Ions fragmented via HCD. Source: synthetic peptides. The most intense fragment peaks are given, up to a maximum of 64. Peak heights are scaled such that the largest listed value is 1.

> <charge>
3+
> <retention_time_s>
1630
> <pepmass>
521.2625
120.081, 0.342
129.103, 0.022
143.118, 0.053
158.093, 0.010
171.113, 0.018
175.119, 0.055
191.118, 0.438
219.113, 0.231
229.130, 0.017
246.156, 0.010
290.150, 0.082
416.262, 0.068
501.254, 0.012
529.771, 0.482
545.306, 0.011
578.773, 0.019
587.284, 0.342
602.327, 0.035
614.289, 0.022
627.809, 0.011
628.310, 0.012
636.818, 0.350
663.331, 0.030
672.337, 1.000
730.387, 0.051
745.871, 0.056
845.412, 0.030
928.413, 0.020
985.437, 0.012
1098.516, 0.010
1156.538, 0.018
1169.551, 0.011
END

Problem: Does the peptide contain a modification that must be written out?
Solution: No, there is none to report.

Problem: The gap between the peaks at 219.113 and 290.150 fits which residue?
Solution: For a gap of 71.037, the match is alanine (A), with residue mass 71.037.

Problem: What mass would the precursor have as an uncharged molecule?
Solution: With 1.00728 as the proton mass, (m/z − 1.00728) × 3 = 1560.766 Da.

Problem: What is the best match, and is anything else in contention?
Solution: AFAVDGRDGAGEGLAR - 99%

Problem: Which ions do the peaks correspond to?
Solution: 175.119 is y1 +R | 246.156 is y2 +A | 416.262 is y4 +GL | 545.306 is y5 +E | 602.327 is y6 +G | 730.387 is y8 +GA | 845.412 is y9 +D | 529.771 is y11^2 +GR | 587.284 is y12^2 +D | 636.818 is y13^2 +V | 672.337 is y14^2 +A | 745.871 is y15^2 +F | 219.113 is b2 +AF | 290.150 is b3 +A | 158.093 is y1-NH3 | 229.130 is y2-NH3 | 1156.538 is y12-NH3 | 578.773 is y12-NH3^2 | 627.809 is y13-H2O^2 | 628.310 is y13-NH3^2 | 663.331 is y14-H2O^2 | 191.118 is a2 | 143.118 is internal-AV-CO | 171.113 is internal-AV | 120.081 is imm. F

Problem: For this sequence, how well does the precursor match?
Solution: The deviation from the calculated m/z of 521.2621 is +0.8 ppm.

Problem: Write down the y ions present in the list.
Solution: y1, y2, y4, y5, y6, y8, y9, y11, y12, y13, y14 and y15.